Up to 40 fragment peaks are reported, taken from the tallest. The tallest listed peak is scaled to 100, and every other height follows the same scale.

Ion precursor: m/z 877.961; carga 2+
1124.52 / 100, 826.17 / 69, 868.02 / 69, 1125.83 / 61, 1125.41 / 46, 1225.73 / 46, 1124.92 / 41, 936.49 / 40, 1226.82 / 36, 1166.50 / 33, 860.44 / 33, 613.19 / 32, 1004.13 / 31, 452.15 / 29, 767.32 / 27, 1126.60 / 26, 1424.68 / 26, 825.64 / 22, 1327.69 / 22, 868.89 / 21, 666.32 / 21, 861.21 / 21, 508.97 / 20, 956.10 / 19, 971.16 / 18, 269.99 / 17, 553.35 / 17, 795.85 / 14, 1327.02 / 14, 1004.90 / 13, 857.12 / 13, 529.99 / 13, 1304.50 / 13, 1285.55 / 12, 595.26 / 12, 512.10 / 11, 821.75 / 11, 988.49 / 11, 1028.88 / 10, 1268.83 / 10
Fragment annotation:
452.15 y4+
553.35 y5+
666.32 y6+
767.32 y7+
1124.52 y10+
1225.73 y11+
988.49 b9+
512.10 b5-H2O+
1285.55 b12-H2O+
613.19 b6-H2O+ or y11++
1226.82 y11+ iso1
Proposed sequence: EGLETTPFLTLTGYGR - 90%
Modified residues: none
Matched intensity: 31%
Bonds covered: 6 of 15
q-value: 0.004
Species: Escherichia coli
Neutral mass: 1753.907 Da

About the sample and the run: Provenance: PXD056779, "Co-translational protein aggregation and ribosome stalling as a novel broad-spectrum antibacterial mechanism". organism=Escherichia coli. Sample details: material: cells. Digestion was done with trypsin. Analysis was carried out on LTQ Orbitrap Elite. Fragment tolerance: 0.5 m/z.